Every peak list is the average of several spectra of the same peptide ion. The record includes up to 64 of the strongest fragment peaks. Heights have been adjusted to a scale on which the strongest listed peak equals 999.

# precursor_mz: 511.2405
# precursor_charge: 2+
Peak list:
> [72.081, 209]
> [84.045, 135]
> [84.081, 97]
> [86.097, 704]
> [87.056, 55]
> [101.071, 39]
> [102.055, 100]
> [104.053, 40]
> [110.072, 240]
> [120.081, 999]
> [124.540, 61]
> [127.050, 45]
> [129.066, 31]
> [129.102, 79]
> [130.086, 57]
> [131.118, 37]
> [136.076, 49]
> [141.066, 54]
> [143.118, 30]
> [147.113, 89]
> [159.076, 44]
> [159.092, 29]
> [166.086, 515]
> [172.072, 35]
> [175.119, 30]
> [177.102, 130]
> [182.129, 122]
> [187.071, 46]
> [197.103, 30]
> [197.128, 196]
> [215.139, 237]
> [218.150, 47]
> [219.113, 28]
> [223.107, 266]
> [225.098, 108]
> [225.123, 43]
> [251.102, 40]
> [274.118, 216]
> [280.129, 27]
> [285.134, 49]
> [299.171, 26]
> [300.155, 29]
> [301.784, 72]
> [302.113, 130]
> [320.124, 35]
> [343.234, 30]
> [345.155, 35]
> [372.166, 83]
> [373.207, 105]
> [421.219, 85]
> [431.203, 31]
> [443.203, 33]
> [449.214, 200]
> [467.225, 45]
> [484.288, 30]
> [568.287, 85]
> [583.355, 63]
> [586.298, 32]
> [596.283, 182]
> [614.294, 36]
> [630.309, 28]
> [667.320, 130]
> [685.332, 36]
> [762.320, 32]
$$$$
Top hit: ELSHFANGF (0.99)
PTMs: none; Formula: C47H64N12O14; Monoisotopic mass: 1020.4665 Da; Share of listed intensity explained: 63%; Cleavages seen: 5 of 8; Order not fixed by the main ion series: E1-H4
Identified fragments:
  84.045 E-H2O immonium
  86.097 L/I immonium
  87.056 N immonium
  102.055 a1
  110.072 H immonium
  120.081 F immonium
  166.086 y1
  172.072 internal NG
  197.103 internal SH-CO
  215.139 a2
  219.113 internal FA
  223.107 y2
  225.098 internal SH
  225.123 b2-H2O
  285.134 internal HF
  320.124 y3-NH3
  372.166 internal SHF
  443.203 internal SHFA
  449.214 b4-H2O
  467.225 b4
  586.298 a5
  596.283 b5-H2O
  614.294 b5
  667.320 b6-H2O
  685.332 b6
  762.320 y7-NH3

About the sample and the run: The biological source of the sample is Escherichia coli. Fragmentation used: HCD.